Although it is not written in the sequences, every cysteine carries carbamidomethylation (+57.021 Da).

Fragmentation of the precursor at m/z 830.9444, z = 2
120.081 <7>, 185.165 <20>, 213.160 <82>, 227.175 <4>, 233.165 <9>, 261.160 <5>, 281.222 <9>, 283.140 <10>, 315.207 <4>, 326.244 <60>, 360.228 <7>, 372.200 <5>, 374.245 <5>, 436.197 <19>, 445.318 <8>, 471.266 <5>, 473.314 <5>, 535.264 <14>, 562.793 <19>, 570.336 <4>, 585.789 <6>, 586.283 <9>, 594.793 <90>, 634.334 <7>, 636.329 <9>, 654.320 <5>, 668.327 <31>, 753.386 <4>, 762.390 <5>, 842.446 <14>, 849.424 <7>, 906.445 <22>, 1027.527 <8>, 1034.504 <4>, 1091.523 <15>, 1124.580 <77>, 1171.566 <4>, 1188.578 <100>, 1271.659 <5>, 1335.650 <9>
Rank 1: VLLFPGQGSQVVGM[+15.9949]GR [0.99]
Formula: C73H121N21O21S | Source protein: Malonyl-CoA-acyl carrier protein transacylase, mitochondrial (MCAT, Q8IVS2) | Residues: 64-79 | Protein's organism: Homo sapiens | Measured neutral mass: 1659.874 Da
What each peak is: {"y4": 436.197, "y5": 535.264, "y6": 634.334, "y7": 762.390, "y8": 849.424, "y9": 906.445, "y10": 1034.504, "y11": 1091.523, "y12": 1188.578, "y12++": 594.793, "y13": 1335.650, "y13++": 668.327, "b2": 213.160, "b3": 326.244, "b4": 473.314, "y4-CH4SO": 372.200, "y5-CH4SO": 471.266, "y6-CH4SO": 570.336, "y9-CH4SO": 842.446, "y11-CH4SO": 1027.527, "y12-CH4SO": 1124.580, "y12-CH4SO++": 562.793, "y12-H2O++": 585.789, "y12-NH3++": 586.283, "y13-CH4SO++": 636.329, "a2": 185.165, "a4": 445.318, "int. LL": 227.175, "int. LF-CO": 233.165, "int. LF": 261.160, "int. PGQ": 283.140, "int. LLF": 374.245, "Imm-F": 120.081}

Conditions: The sample is from Homo sapiens. Frag. method: HCD.